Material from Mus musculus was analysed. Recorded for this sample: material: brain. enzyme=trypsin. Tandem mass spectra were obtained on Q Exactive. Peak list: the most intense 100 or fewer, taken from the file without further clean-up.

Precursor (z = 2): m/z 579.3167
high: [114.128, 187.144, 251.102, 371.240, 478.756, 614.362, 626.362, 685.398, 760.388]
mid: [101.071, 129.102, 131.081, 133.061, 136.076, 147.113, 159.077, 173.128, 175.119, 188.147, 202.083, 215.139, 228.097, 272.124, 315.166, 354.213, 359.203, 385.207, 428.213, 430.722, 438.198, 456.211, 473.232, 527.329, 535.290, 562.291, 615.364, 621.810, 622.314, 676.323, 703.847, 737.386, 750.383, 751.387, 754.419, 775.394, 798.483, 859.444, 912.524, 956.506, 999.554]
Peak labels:
ion	m/z
y1	175.12
y3	371.24
y5	527.33
y6	614.36
y7	685.40
y8	798.48
y9	912.52
y10	999.55
b2	159.08
b5	473.23
y3-NH3	354.21
b3-H2O	228.10
b5-NH3	456.21
a2	131.08
int(SNL)	315.17
y6 isotope	615.36
Candidates, best first:
- GTSNLASGVPVR (0.99)
PTMs: none
Calculated mass: 1156.6200 Da
Error: -1.0 ppm
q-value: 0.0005
Protein match: Immunoglobulin kappa variable 4-53 (Igkv4-53, A0A0G2JFC6)
Species: Mus musculus
Neutral mass: 1156.619 Da
Peptide ends: one end was not made by the enzyme